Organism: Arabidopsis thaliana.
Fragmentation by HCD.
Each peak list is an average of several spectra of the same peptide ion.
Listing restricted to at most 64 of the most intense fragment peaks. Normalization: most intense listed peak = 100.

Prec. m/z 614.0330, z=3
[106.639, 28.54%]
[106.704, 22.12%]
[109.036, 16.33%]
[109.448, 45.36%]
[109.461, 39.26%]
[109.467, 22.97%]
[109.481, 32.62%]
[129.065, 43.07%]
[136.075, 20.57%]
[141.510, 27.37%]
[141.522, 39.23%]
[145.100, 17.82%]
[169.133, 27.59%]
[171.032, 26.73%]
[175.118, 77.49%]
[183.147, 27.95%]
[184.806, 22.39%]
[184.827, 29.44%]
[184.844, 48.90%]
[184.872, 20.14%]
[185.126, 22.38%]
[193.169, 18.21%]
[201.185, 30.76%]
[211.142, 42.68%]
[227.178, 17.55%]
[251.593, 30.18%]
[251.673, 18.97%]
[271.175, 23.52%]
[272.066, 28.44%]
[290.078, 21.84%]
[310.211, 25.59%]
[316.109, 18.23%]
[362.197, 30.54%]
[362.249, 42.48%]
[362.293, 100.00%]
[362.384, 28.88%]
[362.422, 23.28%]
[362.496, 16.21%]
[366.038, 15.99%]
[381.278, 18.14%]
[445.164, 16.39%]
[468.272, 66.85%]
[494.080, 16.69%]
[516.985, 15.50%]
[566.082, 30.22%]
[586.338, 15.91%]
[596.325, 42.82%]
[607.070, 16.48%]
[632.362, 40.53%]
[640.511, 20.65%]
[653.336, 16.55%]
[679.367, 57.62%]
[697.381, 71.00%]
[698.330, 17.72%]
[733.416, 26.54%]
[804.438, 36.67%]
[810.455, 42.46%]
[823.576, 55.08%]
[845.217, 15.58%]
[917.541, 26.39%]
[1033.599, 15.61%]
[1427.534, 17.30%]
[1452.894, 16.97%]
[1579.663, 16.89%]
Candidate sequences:
* [iTRAQ8plex]-YQTLIIATGSTVLR - confident, 99%
Molecular formula: C76[13C]7H142N21[15N]O24; Monoisotopic mass: 1839.0773 Da; Protein's organism: Arabidopsis thaliana
Labelled peaks:
136.08 → immonium Y
175.12 → y1
271.18 → y2-NH3
468.27 → b1
596.33 → b2
632.36 → y6
679.37 → b3-H2O
697.38 → b3
733.42 → y7
804.44 → y8
810.46 → b4
917.54 → y9